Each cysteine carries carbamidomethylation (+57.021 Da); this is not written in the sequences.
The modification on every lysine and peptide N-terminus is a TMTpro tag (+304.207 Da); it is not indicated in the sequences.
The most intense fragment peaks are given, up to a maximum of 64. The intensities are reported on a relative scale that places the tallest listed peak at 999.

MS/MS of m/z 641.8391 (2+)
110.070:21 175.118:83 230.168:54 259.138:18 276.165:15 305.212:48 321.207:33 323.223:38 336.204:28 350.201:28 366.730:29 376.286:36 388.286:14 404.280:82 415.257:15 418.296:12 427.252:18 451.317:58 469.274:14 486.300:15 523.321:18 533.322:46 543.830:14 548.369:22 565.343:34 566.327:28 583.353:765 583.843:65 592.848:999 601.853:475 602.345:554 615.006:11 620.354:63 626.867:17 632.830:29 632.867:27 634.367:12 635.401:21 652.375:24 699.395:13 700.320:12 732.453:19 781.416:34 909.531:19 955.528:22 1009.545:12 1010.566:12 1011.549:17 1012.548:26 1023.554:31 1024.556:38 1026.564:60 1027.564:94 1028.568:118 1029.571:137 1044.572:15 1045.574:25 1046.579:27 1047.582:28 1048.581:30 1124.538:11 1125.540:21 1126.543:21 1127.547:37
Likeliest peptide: DIS[Phospho]PLTPR
P(correct): 65%
Alternatives: DIS[Phospho]PLPTR (30%)
The order of two neighbouring residues is in doubt.
Observed mass: 1281.664 Da
Assignments (top candidate): 175.118 y1, 486.300 y4, 583.353 y5, 533.322 b2, 700.320 b3, 469.274 y4-NH3, 565.343 y5-H2O, 566.327 y5-NH3, 652.375 y6-H3PO4, 602.345 b3-H3PO4, 699.395 b4-H3PO4, 592.848 p-H3PO4 2+, 632.830 p-H2O 2+, 305.212 tag ion

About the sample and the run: Sample conditions: fraction: 6. Proteins were cut into peptides with trypsin. Peptides were fragmented with HCD.